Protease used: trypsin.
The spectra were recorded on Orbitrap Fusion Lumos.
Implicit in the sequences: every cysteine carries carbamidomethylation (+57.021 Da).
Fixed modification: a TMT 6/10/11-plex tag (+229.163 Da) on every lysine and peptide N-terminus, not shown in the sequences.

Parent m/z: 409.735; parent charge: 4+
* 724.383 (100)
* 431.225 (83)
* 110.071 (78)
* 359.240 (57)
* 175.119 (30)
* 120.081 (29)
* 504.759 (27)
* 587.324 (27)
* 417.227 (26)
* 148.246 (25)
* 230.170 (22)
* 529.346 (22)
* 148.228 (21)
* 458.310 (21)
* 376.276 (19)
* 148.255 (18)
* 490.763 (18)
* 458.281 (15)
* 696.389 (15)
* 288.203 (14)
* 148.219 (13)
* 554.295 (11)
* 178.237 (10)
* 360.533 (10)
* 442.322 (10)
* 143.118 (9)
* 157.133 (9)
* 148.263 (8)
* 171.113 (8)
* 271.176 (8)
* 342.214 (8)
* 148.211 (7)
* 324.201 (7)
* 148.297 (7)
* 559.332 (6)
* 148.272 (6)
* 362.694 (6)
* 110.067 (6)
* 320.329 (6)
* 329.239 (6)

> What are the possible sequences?
  IDEHHFVAVALR (confidence 99%)

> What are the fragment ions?
imm. H	110.071
imm. F	120.081
int. VA-CO	143.118
int. VA	171.113
y(1)+	175.119
intact tag	230.170
y(2)-NH3+	271.176
y(2)+	288.203
y(3)-NH3+	342.214
y(3)+	359.240
b(4)++	362.694
b(5)++	431.225
b(2)+	458.281
y(4)+	458.310
b(6)++	504.759
y(5)+	529.346
b(7)++	554.295
a(3)+	559.332
b(3)+	587.324
a(4)+	696.389
b(4)+	724.383

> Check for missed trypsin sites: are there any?
It has none.